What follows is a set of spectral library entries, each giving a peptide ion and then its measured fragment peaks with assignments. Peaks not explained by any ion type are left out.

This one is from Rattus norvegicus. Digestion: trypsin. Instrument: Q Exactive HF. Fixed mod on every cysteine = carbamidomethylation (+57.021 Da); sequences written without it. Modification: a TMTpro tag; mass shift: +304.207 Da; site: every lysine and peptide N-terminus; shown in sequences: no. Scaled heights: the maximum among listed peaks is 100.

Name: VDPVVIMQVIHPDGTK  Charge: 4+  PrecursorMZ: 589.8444
110.071 24 imm(H);
185.165 8 int(VI-CO);
213.160 4 int(VI);
223.155 3 int(IH-CO);
228.134 4 int(QV);
235.119 4 int(HP);
251.150 7 int(IH);
260.106 13 int(MQ);
305.214 6 tag ion;
350.219 5 int(VIH);
359.175 12 int(MQV);
373.190 10 int(IMQ);
376.288 4 a1;
404.283 14 b1;
451.320 14 y1;
472.259 12 int(VIMQ);
519.310 82 b2;
552.368 3 y2;
609.389 20 y3;
616.363 56 b3;
640.867 4 y9-H2O^2;
687.436 18 a4;
715.432 73 b4;
724.416 14 y4;
786.505 4 a5;
803.459 5 y5-H2O;
814.499 43 b5;
821.469 8 y5;
927.584 5 b6;
940.518 17 y6-H2O;
958.528 28 y6;
1071.612 10 y7;
1170.681 11 y8;
1281.714 11 y9-NH3;
1298.739 12 y9;
1429.778 19 y10;
1542.864 21 y11;
1641.930 100 y12
Probability: 0.99

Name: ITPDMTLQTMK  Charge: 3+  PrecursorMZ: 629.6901
185.092 4 int(PD-CO);
187.144 8 int(TL-CO);
212.103 6 int(QT-H2O);
213.087 13 int(PD);
215.139 4 int(TL);
230.113 3 int(QT);
242.150 5 int(LQ);
305.214 11 tag ion;
390.303 5 a1;
418.298 28 b1;
451.320 68 y1;
501.336 7 b2-H2O;
519.346 60 b2;
582.360 46 y2;
665.397 4 y3-H2O;
683.408 50 y3;
731.426 100 b4;
793.456 16 y4-H2O;
794.439 18 y4-NH3;
811.466 20 y4;
834.470 5 a5;
862.466 45 b5;
924.550 3 y5;
935.519 5 a6;
945.504 62 b6-H2O;
963.514 52 b6;
1058.587 4 b7-H2O;
1076.598 11 b7
Probability: 0.99